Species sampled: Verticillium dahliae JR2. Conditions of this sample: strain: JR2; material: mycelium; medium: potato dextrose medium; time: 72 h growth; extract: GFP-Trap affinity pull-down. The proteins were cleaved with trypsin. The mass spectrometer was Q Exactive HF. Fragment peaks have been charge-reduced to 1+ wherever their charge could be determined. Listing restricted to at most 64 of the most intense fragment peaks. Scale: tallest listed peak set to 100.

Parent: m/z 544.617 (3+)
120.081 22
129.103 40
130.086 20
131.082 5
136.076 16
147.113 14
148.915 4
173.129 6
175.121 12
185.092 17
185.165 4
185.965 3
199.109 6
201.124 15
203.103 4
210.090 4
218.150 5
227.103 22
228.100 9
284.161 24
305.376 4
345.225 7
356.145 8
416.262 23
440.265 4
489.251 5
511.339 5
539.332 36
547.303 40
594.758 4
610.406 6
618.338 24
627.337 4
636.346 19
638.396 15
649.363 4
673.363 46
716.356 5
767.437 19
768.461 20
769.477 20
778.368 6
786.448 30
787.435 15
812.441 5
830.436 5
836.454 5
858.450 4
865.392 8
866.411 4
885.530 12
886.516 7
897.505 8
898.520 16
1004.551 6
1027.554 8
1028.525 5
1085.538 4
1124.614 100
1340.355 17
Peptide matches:
1) RPVSVVESC[Carbamidomethyl]AMAAVR | very high
Molecular formula: C67H118N22O21S2
Calculated monoisotopic mass: 1630.8283 Da
Share of listed intensity explained: 29%
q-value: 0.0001
Protein: Pyruvate kinase (BJF96_g1219, A0A2J8CF38)
Neutral mass: 1630.829 Da
Stretches of unproven order: R1-S4, A13-V14
Assigned peaks: 175.121 is y1, 284.161 is internal PVS, 345.225 is y3, 416.262 is y4, 440.265 is b4, 511.339 is a5, 539.332 is b5, 547.303 is y5, 610.406 is a6, 618.338 is y6, 638.396 is b6, 767.437 is b7, 778.368 is y7, 836.454 is b8-H2O, 865.392 is y8, 1085.538 is b10